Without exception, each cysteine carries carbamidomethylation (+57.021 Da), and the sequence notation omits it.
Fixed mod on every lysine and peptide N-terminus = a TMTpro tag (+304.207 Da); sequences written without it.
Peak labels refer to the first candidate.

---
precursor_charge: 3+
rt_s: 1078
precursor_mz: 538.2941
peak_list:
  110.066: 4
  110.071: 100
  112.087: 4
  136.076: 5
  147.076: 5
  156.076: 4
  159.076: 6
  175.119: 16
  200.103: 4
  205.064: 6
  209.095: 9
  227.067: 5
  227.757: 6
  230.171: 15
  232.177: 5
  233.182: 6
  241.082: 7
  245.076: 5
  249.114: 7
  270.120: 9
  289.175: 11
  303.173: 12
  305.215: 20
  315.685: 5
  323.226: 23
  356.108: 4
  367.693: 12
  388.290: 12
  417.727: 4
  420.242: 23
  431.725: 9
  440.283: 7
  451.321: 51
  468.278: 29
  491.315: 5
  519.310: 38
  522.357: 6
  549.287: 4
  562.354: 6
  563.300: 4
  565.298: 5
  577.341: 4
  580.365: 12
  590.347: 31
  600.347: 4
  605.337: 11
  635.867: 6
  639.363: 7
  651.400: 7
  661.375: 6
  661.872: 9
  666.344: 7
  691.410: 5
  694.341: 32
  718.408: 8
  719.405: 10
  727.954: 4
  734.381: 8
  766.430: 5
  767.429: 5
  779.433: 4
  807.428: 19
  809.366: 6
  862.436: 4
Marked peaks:
mz,ion
451.32,y1
580.37,y2
651.40,y3
766.43,y4
420.24,b1
519.31,b2
590.35,b3
718.41,b4
491.32,a2
562.35,a3
305.22,whole tag
Best match: DVAQEDAEK 99%
Elemental formula: C56[13C]14H115N13[15N]4O25
Calculated mass: 1611.8601 Da
Precursor error: +0.2 ppm
Bond coverage: 8 of 8
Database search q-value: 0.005
Organism: Homo sapiens
Precursor neutral mass: 1611.860 Da

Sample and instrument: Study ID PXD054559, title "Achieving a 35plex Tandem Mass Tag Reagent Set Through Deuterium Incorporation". The sample was prepared from Homo sapiens. Recorded for this sample: material: cells. The peptides come from proteins digested with trypsin. Fragmentation mode: HCD.